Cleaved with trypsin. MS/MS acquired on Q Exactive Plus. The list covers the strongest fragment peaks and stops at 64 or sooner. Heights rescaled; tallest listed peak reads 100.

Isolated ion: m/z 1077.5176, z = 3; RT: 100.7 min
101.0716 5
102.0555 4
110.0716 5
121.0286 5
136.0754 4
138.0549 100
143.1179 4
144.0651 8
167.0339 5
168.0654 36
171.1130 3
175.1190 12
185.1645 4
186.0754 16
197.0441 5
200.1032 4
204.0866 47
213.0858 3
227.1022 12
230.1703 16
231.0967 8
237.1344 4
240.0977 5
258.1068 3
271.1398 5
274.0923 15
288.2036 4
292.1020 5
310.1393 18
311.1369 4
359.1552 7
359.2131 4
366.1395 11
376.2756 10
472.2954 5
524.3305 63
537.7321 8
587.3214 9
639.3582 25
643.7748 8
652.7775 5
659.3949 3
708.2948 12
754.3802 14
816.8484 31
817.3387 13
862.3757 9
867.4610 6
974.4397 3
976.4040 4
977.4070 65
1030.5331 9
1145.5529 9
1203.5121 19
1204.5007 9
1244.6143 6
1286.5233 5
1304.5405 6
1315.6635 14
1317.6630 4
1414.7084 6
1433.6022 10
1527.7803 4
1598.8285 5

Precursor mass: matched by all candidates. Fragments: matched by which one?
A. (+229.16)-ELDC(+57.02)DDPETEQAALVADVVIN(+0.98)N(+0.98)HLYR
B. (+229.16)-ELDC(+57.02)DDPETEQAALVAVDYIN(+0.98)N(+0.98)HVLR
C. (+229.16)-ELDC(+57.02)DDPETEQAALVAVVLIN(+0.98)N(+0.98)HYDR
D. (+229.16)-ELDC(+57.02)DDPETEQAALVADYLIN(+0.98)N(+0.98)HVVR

Chosen: B ((+229.16)-ELDC(+57.02)DDPETEQAALVAVDYIN(+0.98)N(+0.98)HVLR). Matching b and y ions: 14 for A, 20 for B, 14 for C and 13 for D.

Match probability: 99%
Peak assignments: 101.0716 is imm Q | 102.0555 is imm E | 110.0716 is imm H | 136.0754 is imm Y | 175.1190 is y1 | 230.1703 is whole tag | 271.1398 is internal QAA | 288.2036 is y2 | 359.1552 is internal TEQ | 359.2131 is b1 | 472.2954 is b2 | 524.3305 is y4 | 587.3214 is b3 | 639.3582 is y5 | 754.3802 is y6 | 862.3757 is b5 | 867.4610 is y7 | 977.4070 is b6 | 1030.5331 is y8 | 1145.5529 is y9 | 1203.5121 is b8 | 1244.6143 is y10 | 1286.5233 is b9-H2O | 1304.5405 is b9 | 1315.6635 is y11 | 1414.7084 is y12 | 1433.6022 is b10 | 1598.8285 is y14